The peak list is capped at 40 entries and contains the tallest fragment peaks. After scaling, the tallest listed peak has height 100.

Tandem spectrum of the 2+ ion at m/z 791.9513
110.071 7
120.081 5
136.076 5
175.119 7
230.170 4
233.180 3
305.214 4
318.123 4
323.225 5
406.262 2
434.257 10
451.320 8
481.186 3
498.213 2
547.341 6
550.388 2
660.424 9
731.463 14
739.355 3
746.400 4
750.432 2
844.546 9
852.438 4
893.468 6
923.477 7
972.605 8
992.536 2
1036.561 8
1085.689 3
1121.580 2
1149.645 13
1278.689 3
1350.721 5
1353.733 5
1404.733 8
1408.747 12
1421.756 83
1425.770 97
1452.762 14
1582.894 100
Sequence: [TMTpro]-EILALQIYC[Carbamidomethyl]R 99%
Mods: a TMTpro tag on the N-terminus and carbamidomethylation on C9; Formula: C65[13C]7H120N16[15N]2O19S; Calculated monoisotopic mass: 1581.8873 Da; Mass error: +0.4 ppm; Bond coverage: 8 of 9; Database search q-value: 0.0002; Organism: Rattus norvegicus; Precursor neutral mass: 1581.888 Da; Stretches of unproven order: Y8-C9
Peak annotations:
1582.89,precursor
731.46,b(4)
1149.65,y(9)
434.26,b(1)
660.42,b(3)
844.55,b(5)
1036.56,y(8)
972.61,b(6)
923.48,y(7)
175.12,y(1)
547.34,b(2)
136.08,imm. Y
305.21,intact tag
318.12,y(2)-NH3
852.44,y(6)
481.19,y(3)-NH3
739.36,y(5)
1085.69,b(7)
498.21,y(3)
406.26,a(1)

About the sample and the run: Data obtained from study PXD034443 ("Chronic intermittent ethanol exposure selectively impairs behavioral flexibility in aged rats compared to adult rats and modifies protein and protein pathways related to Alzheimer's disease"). Taxonomy: Rattus norvegicus. Conditions of this sample: material: hippocampus; time: aged (70 weeks old at start); tmt mix: ethanol gavage and water gavage rats; fraction: 11. Digestion of the proteins employed trypsin. Which instrument? Q Exactive HF.